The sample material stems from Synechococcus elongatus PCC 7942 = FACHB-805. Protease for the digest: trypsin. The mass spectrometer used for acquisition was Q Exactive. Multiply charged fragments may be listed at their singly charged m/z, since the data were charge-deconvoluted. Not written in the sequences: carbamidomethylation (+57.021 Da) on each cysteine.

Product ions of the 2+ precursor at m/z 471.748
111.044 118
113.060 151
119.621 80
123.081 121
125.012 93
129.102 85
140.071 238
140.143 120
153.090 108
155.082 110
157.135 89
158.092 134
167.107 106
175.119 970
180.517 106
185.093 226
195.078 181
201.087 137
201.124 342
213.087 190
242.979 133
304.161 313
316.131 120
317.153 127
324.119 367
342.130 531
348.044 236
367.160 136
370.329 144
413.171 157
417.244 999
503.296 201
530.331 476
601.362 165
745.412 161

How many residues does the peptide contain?
Its length is 8 residues.

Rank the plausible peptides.
1. [-17.0265]-QTEALLER	99%

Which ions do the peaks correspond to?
{"y1": 175.119, "y2": 304.161, "y3": 417.244, "y4": 530.331, "y5": 601.362, "b2": 213.087, "b3": 342.130, "b4": 413.171, "y1-NH3": 158.092, "b2-H2O": 195.078, "b3-H2O": 324.119, "a2": 185.093, "int(EA)": 201.087}

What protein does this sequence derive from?
Transaldolase (tal, Q5N127, Synechococcus sp.), residues 258 to 265; the same sequence is also encoded elsewhere (other genes: 1).

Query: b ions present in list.
b2, b3 and b4.

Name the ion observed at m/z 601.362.
Identity of m/z 601.362: y5 - the last 5 residues (ALLER), charge 1+.

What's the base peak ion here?
m/z 417.244, ion y3, the last 3 residues (LER), charge 1+.